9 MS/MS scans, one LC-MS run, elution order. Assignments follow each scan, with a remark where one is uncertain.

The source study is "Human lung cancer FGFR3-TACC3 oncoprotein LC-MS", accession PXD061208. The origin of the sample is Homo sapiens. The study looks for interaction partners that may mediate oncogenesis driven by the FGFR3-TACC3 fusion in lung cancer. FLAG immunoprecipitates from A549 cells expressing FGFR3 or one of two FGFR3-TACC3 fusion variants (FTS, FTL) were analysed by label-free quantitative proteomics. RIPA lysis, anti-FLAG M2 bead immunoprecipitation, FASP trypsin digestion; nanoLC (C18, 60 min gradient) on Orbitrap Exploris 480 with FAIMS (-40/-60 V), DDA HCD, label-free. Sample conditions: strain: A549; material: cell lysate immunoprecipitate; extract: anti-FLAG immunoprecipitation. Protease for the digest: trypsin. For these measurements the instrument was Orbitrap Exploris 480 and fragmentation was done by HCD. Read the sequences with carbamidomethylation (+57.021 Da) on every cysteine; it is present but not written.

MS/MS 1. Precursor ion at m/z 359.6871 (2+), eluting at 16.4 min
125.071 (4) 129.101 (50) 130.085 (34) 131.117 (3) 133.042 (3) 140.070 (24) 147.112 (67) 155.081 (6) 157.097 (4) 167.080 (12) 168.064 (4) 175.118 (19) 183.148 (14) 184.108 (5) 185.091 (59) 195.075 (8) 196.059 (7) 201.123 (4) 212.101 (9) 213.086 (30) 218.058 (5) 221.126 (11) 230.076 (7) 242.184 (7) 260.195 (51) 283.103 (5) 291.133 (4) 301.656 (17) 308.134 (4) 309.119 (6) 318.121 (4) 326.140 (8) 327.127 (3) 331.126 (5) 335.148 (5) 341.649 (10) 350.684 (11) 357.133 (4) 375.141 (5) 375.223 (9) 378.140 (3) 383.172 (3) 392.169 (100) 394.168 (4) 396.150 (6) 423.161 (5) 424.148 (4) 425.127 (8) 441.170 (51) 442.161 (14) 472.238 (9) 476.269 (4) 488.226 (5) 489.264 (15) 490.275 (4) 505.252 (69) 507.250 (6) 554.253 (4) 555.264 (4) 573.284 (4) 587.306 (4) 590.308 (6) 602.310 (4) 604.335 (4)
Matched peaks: no ion series assigned
Best candidate: none found

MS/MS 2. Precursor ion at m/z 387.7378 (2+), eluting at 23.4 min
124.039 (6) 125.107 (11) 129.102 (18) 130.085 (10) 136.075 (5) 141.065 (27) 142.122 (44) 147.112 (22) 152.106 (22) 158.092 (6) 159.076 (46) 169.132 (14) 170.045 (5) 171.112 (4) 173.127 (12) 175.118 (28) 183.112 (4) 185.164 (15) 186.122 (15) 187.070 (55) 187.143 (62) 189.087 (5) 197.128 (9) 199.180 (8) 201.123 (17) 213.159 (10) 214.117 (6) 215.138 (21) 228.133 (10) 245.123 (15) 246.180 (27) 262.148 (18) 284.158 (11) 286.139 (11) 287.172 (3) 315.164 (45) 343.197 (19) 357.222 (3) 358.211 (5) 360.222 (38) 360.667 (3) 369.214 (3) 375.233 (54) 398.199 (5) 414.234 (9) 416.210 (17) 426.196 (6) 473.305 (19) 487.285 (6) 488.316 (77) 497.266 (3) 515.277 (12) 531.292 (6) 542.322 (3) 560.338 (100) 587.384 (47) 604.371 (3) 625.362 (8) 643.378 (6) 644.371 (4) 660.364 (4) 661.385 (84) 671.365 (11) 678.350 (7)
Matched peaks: 147.11 y1 | 246.18 y2 | 360.22 y3 | 473.31 y4 | 560.34 y5 | 661.39 y6 | 215.14 b2 | 129.10 y1-H2O | 130.09 y1-NH3 | 343.20 y3-NH3 | 542.32 y5-H2O | 643.38 y6-H2O | 197.13 b2-H2O | 284.16 b3-H2O | 187.14 a2 | 315.16 internal SLN | 414.23 internal SLNV | 416.21 internal TSLN
Best candidate: LTSLNVK [0.98]
Calculated monoisotopic mass: 773.4647 Da
Residues the ladder does not order: none

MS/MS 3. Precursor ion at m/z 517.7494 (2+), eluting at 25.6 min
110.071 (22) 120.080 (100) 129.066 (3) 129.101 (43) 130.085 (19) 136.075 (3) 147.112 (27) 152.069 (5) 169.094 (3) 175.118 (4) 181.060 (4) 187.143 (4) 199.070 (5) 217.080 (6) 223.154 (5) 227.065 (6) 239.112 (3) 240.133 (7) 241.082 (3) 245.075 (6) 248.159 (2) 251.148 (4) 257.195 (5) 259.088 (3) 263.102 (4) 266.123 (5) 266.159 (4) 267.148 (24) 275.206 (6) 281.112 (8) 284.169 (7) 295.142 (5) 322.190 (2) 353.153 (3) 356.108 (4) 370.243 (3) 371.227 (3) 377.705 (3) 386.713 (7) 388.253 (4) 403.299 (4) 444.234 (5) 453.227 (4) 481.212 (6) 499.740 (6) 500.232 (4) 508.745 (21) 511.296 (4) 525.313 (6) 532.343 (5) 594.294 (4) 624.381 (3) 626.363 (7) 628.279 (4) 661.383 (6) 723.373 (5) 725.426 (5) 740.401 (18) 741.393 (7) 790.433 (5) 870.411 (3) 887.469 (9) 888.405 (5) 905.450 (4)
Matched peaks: 147.11 y1 | 275.21 y2 | 532.34 y4 | 661.38 y5 | 790.43 y6 | 245.08 b2 | 129.10 y1-H2O | 130.09 y1-NH3 | 257.20 y2-H2O | 322.19 y5-H2O(2+) | 386.71 y6-H2O(2+) | 227.07 b2-H2O | 356.11 b3-H2O | 217.08 a2 | 508.75 precursor-H2O(2+)
Best candidate: DEEEKEKK [0.85]; another sequence or form [0.15]
Calculated monoisotopic mass: 1033.4928 Da
Taxon: Homo sapiens
Residues the ladder does not order: D1-E2, K5-E6

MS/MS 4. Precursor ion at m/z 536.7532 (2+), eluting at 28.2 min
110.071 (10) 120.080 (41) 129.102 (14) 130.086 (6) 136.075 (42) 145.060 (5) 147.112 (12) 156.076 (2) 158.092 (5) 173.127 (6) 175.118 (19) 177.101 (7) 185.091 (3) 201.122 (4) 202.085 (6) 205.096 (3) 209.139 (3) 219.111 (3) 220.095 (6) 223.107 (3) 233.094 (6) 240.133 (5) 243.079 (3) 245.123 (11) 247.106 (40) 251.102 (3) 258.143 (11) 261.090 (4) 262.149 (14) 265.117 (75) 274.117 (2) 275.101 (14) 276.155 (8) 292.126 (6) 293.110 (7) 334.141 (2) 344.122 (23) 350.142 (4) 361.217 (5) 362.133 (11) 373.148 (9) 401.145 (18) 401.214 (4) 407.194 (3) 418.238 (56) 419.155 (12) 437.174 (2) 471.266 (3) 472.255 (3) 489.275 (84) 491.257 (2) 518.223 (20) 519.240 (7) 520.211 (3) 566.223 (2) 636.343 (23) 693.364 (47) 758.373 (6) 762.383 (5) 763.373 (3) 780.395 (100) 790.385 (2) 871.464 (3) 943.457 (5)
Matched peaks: no ion series assigned
Best candidate: unidentified

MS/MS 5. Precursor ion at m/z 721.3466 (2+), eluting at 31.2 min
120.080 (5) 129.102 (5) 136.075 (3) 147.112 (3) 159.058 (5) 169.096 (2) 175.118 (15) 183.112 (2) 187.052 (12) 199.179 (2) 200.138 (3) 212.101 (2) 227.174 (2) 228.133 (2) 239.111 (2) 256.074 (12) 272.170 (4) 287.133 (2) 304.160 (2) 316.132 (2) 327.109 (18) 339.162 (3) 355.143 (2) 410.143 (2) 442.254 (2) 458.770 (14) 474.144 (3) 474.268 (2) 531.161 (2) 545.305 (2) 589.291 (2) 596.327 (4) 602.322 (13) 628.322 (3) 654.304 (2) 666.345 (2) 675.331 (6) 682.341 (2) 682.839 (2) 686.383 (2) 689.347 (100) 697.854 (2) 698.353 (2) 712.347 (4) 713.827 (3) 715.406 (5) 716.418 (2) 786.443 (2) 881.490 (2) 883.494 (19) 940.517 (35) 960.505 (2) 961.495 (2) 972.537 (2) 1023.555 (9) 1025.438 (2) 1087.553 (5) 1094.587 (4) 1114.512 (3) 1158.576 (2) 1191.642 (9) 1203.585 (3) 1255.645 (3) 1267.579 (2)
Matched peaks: no ion series assigned
Best candidate: none found

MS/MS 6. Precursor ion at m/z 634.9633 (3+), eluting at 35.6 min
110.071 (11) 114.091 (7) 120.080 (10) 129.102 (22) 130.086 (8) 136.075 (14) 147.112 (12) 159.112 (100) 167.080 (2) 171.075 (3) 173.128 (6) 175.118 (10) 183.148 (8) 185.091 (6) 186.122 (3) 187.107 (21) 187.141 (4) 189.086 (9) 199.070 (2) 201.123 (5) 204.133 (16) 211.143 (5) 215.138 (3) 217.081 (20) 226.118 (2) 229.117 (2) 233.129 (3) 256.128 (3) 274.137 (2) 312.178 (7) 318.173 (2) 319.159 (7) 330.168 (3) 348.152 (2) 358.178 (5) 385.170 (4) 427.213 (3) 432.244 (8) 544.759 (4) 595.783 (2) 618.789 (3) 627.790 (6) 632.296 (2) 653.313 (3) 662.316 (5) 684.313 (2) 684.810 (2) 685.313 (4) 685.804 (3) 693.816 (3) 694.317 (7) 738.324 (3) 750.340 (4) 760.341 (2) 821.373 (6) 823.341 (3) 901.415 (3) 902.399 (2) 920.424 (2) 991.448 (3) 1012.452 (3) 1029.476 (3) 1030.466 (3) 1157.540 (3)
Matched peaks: 175.12 y1 | 312.18 y2 | 427.21 y3 | 901.42 y7 | 1029.48 y8 | 1157.54 y9 | 653.31 y5-H2O | 1012.45 y8-NH3 | 110.07 H immonium
Best candidate: ETLDSSLQQTELMDHR [0.75]; another sequence or form [0.25]

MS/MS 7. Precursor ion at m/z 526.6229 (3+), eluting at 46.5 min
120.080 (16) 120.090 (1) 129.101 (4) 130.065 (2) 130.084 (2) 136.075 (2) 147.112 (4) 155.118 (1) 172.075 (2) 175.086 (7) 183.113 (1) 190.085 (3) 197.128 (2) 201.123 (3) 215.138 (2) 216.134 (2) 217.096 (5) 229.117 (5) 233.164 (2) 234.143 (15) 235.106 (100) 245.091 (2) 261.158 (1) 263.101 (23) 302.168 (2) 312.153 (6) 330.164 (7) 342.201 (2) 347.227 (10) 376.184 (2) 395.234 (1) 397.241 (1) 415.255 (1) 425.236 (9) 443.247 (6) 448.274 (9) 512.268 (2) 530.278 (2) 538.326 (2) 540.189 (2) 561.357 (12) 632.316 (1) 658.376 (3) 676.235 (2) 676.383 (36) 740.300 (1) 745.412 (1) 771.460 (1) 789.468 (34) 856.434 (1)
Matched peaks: no ion series assigned
Best candidate: unidentified
Seems to contain ions of: DFIDLTLSK, charge 2, m/z 526.28; its peaks: 147.11 y1 | 234.14 y2 | 263.10 b2 | 347.23 y3 | 376.18 b3 | 448.27 y4 | 561.36 y5 | 676.38 y6 | 789.47 y7

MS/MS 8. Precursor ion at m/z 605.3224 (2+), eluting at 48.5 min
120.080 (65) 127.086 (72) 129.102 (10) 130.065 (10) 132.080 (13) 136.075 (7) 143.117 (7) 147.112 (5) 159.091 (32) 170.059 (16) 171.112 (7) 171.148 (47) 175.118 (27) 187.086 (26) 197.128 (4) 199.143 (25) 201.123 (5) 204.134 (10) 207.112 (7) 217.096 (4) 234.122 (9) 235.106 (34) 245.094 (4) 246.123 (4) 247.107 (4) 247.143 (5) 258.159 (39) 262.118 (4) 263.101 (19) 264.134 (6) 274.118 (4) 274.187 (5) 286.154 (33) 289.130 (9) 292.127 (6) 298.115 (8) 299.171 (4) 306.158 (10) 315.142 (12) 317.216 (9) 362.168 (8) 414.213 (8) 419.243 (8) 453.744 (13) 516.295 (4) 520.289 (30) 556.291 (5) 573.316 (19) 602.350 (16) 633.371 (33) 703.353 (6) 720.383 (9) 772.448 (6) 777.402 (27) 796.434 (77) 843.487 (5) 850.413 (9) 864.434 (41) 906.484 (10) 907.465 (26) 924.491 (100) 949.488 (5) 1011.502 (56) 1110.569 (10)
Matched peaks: 175.12 y1 | 306.16 y2 | 419.24 y3 | 520.29 y4 | 633.37 y5 | 796.43 y6 | 924.49 y7 | 1110.57 y8 | 286.15 b2 | 414.21 b3 | 289.13 y2-NH3 | 906.48 y7-H2O | 907.47 y7-NH3 | 453.74 y7-H2O(2+) | 258.16 a2 | 264.13 internal QY-CO | 292.13 internal QY | 315.14 internal WQ | 136.08 Y immonium | 159.09 W immonium
Best candidate: VWQYITLMR [0.90]
Calculated monoisotopic mass: 1208.6376 Da
Residues the ladder does not order: none

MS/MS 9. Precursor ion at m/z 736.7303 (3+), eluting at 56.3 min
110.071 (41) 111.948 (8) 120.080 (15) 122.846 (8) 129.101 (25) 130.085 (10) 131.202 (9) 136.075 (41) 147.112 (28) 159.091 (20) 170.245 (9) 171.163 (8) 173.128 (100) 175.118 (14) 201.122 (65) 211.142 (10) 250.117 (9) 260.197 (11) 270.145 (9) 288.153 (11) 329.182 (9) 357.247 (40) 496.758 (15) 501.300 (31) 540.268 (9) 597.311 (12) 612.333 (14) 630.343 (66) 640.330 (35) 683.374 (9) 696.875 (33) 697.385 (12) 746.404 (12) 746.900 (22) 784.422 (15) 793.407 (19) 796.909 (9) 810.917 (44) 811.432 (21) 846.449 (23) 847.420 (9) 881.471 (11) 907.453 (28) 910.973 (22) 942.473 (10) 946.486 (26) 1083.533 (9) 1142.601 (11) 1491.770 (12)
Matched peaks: no ion series assigned
Best candidate: unassigned